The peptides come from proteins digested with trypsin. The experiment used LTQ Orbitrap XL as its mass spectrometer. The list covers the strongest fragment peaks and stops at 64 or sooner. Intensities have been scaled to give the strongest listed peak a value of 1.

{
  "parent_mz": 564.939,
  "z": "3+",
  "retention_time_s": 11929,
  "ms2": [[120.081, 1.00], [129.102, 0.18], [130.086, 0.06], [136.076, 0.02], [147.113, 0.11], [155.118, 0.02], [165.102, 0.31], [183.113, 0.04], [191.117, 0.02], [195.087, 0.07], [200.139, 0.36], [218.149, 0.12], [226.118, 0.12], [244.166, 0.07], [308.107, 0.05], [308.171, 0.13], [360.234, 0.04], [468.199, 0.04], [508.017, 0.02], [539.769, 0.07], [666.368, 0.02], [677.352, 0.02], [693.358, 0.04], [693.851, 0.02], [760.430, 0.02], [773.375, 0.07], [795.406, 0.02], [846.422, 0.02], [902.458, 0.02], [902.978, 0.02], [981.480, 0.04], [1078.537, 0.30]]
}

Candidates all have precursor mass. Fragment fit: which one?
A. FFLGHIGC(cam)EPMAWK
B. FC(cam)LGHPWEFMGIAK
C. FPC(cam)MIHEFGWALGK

Choose B, FC(cam)LGHPWEFMGIAK.

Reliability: 99%
Labelled peaks: 147.113 (y1 +K), 218.149 (y2 +A), 666.368 (y6), 795.406 (y7 +E), 981.480 (y8 +W), 1078.537 (y9 +P), 539.769 (y9++), 693.358 (y12++ +LGH), 773.375 (y13++ +C(cam)), 308.107 (b2 +FC(cam)), 129.102 (y1-H2O), 130.086 (y1-NH3), 200.139 (y2-H2O), 195.087 (int GH), 308.171 (int LGH), 468.199 (int C(cam)LGH), 120.081 (imm F)